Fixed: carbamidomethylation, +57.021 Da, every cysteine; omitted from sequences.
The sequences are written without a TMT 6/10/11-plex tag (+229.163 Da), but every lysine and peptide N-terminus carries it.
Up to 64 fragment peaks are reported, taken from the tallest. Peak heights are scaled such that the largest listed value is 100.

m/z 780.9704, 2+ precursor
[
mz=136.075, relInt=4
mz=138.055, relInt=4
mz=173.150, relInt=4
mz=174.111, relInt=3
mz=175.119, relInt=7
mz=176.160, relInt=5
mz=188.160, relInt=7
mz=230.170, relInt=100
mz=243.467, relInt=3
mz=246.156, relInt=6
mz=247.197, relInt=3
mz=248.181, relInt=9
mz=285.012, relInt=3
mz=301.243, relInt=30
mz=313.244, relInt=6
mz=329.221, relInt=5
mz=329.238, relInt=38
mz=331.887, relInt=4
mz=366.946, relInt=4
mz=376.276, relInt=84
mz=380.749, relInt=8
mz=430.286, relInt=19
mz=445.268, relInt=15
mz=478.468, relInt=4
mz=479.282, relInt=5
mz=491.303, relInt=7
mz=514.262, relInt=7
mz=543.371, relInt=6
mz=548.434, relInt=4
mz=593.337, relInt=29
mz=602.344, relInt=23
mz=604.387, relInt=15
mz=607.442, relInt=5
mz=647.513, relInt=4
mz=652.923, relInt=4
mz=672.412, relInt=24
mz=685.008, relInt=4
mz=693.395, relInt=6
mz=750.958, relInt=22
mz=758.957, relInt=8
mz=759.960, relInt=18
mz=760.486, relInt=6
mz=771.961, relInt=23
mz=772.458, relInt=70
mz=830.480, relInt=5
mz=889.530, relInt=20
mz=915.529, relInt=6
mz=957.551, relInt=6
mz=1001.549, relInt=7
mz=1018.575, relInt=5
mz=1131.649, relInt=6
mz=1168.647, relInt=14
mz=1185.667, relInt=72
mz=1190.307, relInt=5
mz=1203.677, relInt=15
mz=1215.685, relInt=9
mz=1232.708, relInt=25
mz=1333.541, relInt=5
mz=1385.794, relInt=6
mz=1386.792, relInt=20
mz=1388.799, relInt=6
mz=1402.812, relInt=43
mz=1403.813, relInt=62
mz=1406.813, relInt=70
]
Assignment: VTLEERLDK
Reliability: confident
Modified residues: only the fixed ones | Precursor mass error: -1.7 ppm | Bond coverage: 8 of 8 | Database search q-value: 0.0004 | Precursor neutral mass: 1559.926 Da | Order not fixed by the main ion series: none
Peak identities: 230.170 -> cleaved tag | 376.276 -> y1 | 1185.667 -> b8 | 772.458 -> prec-17^2+ | 329.238 -> b1 | 301.243 -> a1 | 593.337 -> b8^2+ | 1232.708 -> y8 | 672.412 -> b4 | 771.961 -> prec-18^2+ | 889.530 -> y5 | 430.286 -> b2 | 445.268 -> y5^2+ | 604.387 -> y3 | 1168.647 -> b8-17 | 1215.685 -> y8-17 | 380.749 -> y4^2+ | 491.303 -> y2 | 514.262 -> int(ERLD) | 1001.549 -> y6-17 | 543.371 -> b3 | 760.486 -> y4 | 1131.649 -> y7 | 957.551 -> b6 | 1018.575 -> y6 | 479.282 -> b6^2+

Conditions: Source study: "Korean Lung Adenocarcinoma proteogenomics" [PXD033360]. In terms of species, the sample is from Homo sapiens. Recorded for this sample: material: lung tissue; clinical group: never-smoker lung adenocarcinoma without EGFR or ALK alteration; extract: tryptic peptides, high-pH reversed-phase fraction, global proteome; fraction: 14. Digestion was done with trypsin. Data were collected with HCD fragmentation on Q Exactive.